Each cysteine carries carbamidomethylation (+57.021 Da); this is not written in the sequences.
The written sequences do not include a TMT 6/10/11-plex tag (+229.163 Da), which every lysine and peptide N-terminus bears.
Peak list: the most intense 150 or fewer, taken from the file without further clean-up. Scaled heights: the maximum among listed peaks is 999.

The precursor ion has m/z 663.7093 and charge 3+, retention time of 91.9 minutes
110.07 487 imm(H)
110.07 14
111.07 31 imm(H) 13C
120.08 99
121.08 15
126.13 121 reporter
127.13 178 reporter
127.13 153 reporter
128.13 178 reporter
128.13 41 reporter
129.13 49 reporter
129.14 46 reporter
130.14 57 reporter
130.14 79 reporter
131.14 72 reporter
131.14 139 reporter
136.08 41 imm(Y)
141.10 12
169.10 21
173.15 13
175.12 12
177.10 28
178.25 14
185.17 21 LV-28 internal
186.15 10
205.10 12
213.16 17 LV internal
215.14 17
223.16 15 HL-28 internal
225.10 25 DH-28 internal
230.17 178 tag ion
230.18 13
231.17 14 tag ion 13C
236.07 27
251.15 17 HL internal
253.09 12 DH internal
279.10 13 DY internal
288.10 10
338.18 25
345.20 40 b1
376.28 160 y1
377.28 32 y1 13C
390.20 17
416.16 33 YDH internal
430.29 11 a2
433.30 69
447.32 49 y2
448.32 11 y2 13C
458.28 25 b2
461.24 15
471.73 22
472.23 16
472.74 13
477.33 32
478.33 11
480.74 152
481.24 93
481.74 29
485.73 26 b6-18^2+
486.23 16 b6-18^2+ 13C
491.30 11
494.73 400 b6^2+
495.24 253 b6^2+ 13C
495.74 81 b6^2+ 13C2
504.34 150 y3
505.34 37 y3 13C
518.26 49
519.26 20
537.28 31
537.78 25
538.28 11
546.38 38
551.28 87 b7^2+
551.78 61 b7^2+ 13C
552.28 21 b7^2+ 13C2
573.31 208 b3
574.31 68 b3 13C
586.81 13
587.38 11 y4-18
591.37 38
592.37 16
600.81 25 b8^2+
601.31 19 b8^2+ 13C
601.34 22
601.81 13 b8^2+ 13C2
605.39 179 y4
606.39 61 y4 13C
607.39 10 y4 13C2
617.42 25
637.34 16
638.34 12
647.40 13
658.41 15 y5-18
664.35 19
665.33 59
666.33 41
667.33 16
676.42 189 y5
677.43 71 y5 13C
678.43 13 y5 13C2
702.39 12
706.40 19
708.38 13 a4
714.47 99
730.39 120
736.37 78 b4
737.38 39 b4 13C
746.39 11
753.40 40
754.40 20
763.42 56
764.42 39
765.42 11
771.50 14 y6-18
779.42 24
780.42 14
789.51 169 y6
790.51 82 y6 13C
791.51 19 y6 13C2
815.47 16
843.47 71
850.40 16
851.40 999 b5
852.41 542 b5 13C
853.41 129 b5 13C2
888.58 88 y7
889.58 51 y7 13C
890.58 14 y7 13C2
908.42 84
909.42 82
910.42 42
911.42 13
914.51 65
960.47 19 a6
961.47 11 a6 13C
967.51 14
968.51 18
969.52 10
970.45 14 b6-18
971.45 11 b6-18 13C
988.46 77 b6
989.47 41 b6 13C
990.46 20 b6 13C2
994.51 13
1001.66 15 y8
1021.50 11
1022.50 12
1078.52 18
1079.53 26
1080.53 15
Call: DLDYDHLVLATGAK (prob. 0.99)
Modifications: only the fixed ones | Calculated monoisotopic mass: 1988.0984 Da | Explained intensity: 75% | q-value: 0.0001 | Protein match: FAD-dependent pyridine nucleotide-disulphide oxidoreductase (Dhaf_0250, B8G0P9) | Precursor neutral mass: 1988.106 Da
Likely interfering peptide: ELEEIAM(ox)SEPAIGK [z=3] - y2 433.30, y3 546.38, b3 601.34, y4 617.42, y5 714.47, b4 730.39, b5 843.47, b6 914.51

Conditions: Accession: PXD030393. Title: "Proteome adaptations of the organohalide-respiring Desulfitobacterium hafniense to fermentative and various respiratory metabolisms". The material is from Desulfitobacterium hafniense DCB-2. Conditions of this sample: strain: DCB-2; material: cells; extract: OFF-Gel peptide fraction; fraction: 01. The digestion used trypsin. Note that the data were acquired on Orbitrap Fusion Lumos with HCD fragmentation.